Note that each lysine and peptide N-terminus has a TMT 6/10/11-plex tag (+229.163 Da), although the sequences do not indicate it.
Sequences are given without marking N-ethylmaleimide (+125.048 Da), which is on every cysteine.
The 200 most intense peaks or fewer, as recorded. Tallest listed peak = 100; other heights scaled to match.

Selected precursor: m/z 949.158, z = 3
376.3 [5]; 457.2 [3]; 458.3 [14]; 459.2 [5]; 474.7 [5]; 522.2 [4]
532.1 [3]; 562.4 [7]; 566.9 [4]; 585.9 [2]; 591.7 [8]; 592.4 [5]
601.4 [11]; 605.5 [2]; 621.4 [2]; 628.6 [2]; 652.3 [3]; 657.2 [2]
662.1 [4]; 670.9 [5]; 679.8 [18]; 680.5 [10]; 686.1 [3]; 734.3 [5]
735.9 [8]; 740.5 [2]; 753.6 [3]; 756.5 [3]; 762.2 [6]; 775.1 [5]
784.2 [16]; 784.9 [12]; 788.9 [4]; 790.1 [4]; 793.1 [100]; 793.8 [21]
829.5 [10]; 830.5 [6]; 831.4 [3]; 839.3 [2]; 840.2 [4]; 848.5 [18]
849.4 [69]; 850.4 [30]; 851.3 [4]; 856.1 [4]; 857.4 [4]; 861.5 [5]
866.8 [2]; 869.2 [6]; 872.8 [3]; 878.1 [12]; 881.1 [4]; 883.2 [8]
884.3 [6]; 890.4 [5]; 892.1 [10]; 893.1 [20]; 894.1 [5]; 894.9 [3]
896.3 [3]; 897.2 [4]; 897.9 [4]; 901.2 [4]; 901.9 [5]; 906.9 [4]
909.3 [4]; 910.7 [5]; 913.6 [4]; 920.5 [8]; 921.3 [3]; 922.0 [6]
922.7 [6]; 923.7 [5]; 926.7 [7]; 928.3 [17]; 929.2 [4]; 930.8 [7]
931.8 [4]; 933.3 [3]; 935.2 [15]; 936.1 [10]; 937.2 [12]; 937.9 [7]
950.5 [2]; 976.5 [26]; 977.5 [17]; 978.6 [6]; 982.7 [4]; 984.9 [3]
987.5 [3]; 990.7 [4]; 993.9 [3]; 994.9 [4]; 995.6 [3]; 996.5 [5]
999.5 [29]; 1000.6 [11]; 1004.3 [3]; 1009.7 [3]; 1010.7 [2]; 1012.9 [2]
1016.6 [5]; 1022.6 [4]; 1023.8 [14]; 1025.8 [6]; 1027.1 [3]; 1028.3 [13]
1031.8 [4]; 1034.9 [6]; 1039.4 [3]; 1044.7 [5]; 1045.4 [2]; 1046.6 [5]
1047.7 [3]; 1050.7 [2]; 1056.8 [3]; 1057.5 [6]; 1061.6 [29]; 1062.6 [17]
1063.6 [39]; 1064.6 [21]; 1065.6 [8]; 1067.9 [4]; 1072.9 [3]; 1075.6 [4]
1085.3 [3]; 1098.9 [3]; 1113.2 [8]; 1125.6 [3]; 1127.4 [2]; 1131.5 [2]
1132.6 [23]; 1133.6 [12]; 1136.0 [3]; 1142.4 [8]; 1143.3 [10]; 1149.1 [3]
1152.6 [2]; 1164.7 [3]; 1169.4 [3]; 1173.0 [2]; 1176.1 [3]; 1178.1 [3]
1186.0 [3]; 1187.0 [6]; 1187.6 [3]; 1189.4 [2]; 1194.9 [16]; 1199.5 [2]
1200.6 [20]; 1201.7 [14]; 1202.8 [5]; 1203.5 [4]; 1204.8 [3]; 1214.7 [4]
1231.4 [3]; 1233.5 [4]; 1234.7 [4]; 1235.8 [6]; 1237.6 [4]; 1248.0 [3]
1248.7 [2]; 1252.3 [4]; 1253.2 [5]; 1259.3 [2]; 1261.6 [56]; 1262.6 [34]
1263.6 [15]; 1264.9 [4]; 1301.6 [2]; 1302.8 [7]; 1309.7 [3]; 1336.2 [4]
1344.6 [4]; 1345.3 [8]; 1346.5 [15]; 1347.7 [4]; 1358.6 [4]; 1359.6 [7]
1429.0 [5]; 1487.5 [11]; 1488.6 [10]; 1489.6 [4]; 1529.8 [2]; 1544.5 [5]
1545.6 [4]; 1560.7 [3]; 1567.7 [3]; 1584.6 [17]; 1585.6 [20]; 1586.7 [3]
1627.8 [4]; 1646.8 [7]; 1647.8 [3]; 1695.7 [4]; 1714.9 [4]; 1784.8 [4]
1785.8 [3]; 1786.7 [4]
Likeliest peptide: IDFEDVIAEPEGTHSFD(-h2o)GIWK, 80% or IDFEDVIAEPEGTHS(-h2o)FDGIWK, 5%
Protein: Caveolin-1 (Cav1, P49817) | Taxon: Mus musculus
Ion assignments, assuming the first: 376.3 is y1, 562.4 is y2, 829.5 is y5, 976.5 is y6, 1063.6 is y7, 1200.6 is y8, 1301.6 is y9, 1584.6 is y12, 793.1 is y12++, 1784.8 is y14, 893.1 is y14++, 999.5 is y16++, 1194.9 is y19++, 458.3 is b2, 849.4 is b5, 1061.6 is b7, 1132.6 is b8, 1261.6 is b9, 892.1 is b14++, 1142.4 is b19++, 848.5 is y13-H2O++, 883.2 is b14-H2O++, 679.8 is y10++ or b10++, 459.2 is b2 isotope, 830.5 is y5 isotope, 850.4 is b5 isotope, 977.5 is y6 isotope, 1062.6 is b7 isotope, 1064.6 is y7 isotope, 1133.6 is b8 isotope, 1201.7 is y8 isotope, 1262.6 is b9 isotope, 1585.6 is y12 isotope, 1785.8 is y14 isotope

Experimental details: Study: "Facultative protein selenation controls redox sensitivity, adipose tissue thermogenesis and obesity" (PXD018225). Sample: Mus musculus. The peptides result from digestion with trypsin. Mass spectrometer: LTQ Orbitrap Velos. Fragmentation method: CID. The fragment scans are low resolution (about ±0.5 m/z).